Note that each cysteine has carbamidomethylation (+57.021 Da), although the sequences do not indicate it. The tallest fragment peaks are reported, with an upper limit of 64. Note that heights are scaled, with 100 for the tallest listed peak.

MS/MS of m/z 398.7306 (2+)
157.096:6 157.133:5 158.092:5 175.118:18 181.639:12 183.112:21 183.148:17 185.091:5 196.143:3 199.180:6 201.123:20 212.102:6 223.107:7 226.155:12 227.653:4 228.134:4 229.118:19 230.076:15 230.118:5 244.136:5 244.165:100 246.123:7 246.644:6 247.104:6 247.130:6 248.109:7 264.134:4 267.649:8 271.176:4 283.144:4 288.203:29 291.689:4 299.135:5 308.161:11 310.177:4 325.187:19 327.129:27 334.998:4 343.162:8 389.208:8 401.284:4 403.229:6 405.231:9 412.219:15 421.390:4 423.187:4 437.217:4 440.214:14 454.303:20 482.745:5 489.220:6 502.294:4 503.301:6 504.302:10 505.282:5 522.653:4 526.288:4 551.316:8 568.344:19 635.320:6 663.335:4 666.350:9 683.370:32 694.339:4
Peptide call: LDNPIPK, 99%
Molecular formula: C36H61N9O11; Monoisotopic mass: 795.4491 Da; Share of listed intensity explained: 49%; Cleavages seen: 5 of 6; Protein: Chitin synthase 2 (CHS2, P14180); Residues: 239-245; Species: Saccharomyces cerevisiae; Neutral mass: 795.447 Da; Order not shown by the fragments: P6-K7
Marked peaks: 244.17 = y2; 454.30 = y4; 227.65 = y4²⁺; 568.34 = y5; 683.37 = y6; 229.12 = b2; 343.16 = b3; 440.21 = b4; 226.16 = y2-H2O; 551.32 = y5-NH3; 666.35 = y6-NH3; 423.19 = b4-NH3; 201.12 = a2; 412.22 = a4; 325.19 = internal NPI; 327.13 = internal DNP

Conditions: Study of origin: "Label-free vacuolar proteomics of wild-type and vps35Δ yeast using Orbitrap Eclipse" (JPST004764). organism=Saccharomyces cerevisiae. The protease used was trypsin. Instrument: Orbitrap Eclipse, HCD.